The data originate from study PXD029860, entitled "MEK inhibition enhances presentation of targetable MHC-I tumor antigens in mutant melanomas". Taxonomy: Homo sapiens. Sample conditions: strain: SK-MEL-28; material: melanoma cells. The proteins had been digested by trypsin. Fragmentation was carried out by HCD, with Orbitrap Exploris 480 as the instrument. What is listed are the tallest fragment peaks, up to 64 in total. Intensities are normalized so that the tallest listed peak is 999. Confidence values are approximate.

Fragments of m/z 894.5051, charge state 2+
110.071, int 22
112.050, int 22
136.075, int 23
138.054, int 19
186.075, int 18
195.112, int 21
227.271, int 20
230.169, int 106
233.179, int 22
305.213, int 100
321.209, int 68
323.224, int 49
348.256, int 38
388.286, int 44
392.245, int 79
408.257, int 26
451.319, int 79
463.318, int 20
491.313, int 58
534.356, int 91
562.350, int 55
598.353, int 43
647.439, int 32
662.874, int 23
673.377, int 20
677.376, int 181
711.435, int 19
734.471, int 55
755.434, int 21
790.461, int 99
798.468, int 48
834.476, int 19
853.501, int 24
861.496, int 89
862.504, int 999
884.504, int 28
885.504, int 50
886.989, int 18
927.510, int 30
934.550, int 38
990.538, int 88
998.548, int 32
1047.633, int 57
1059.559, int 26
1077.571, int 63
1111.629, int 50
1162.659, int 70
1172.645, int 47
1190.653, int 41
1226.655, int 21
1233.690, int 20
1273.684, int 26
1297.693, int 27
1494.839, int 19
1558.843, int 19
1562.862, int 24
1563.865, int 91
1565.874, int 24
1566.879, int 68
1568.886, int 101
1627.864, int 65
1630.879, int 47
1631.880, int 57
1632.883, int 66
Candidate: (tmtpro)-SVADLAESIM(ox)K(tmtpro)
Confidence: very high
Modifications: a TMTpro tag on the N-terminus, oxidation on M10 and a TMTpro tag on K11
Chemical formula: C65[13C]14H136N14[15N]4O25S
Calculated mass: 1786.9996 Da
Mass error: -2.2 ppm
Explained intensity: 69%
Cleavages seen: 10 of 10
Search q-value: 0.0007
Protein match: L-lactate dehydrogenase A chain (LDHA, P00338)
Protein positions: 255-265
Labelled peaks: 305.21 intact tag | 392.25 b1 | 451.32 y1 | 463.32 a2 | 491.31 b2 | 534.36 a3 | 562.35 b3 | 598.35 y2 | 647.44 y3-CH4SO | 677.38 b4 | 711.44 y3 | 734.47 y4-CH4SO | 790.46 b5 | 798.47 y4 | 861.50 b6 | 862.50 prec-CH4SO^2 | 885.50 prec-H2O^2 | 927.51 y5 | 934.55 y6-CH4SO | 990.54 b7 | 998.55 y6 | 1047.63 y7-CH4SO | 1059.56 b8-H2O | 1077.57 b8 | 1111.63 y7 | 1162.66 a9 | 1172.65 b9-H2O | 1190.65 b9 | 1226.66 y8 | 1233.69 y9-CH4SO | 1273.68 b10-CH4SO | 1297.69 y9